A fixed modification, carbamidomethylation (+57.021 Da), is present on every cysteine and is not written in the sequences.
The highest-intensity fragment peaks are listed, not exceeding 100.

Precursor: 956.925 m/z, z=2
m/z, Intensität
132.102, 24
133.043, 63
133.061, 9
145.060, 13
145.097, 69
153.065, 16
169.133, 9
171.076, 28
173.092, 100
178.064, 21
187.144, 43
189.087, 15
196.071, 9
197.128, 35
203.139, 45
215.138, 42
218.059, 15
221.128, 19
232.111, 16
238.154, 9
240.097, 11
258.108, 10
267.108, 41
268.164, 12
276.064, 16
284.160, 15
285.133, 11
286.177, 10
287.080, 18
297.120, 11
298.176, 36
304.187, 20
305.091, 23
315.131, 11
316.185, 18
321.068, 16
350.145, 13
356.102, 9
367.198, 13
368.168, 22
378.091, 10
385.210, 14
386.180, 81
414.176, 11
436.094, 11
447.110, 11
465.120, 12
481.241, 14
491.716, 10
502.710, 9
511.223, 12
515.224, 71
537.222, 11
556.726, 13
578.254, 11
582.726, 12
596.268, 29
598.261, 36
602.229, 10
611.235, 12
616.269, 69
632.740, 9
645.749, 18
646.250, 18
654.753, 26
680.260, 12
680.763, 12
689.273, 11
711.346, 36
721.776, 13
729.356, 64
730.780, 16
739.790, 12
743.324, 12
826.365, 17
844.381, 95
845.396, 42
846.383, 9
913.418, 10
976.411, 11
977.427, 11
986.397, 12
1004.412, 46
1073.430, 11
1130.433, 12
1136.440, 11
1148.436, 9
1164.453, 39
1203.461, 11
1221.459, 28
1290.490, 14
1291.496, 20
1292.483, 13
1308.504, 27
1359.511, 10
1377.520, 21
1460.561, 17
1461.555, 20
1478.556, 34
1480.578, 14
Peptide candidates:
#1 TFHETLDCCGSSTLTAL (99%)
Formula: C79H125N21O30S2
Monoisotopic mass: 1911.8343 Da
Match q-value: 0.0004
Taxon: Homo sapiens
Specificity: one end was not made by the enzyme
Residues the ladder does not order: T1-H3, S12-L14
Marked peaks:
173.092  int. TA
844.381  b7
386.180  b3
515.224  b4
145.097  int. TA-CO
616.269  b5
729.356  b6
133.043  Imm-C(cam)
1004.412  b8
203.139  y2
187.144  int. TL-CO
215.138  int. TL
267.108  int. HE
1164.453  b9
598.261  b5-H2O
298.176  int. TLT-H2O
711.346  b6-H2O
197.128  int. TL-H2O
1478.556  b13-H2O
1221.459  b10
171.076  int. ST-H2O
1308.504  b11
654.753  b11++
132.102  y1
305.091  int. CGS
368.168  b3-H2O
1377.520  b12-H2O
304.187  y3
1291.496  b11-H2O M+1
221.128  a2
646.250  b11-H2O++ M+1
316.185  int. TLT
645.749  b11-H2O++
287.080  int. CGS-H2O
826.365  b7-H2O
321.068  int. CC
276.064  int. DC
189.087  int. ST
218.059  int. CG
1290.490  b11-H2O
481.241  int. HETL
145.060  int. GS
986.397  b8-H2O
611.235  b10++
582.726  b9++
739.790  b13-H2O++
465.120  int. CCGS
414.176  int. FHE
1203.461  b10-H2O
976.411  a8
285.133  int. FH
436.094  int. DCC
378.091  int. CCG
602.229  b10-H2O++
286.177  y3-H2O
502.710  b8++

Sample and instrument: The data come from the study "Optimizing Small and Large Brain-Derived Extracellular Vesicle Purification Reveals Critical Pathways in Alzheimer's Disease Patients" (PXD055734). The biological source of the sample is Homo sapiens. The sample was digested using trypsin. How were the spectra acquired? On Q Exactive, using HCD.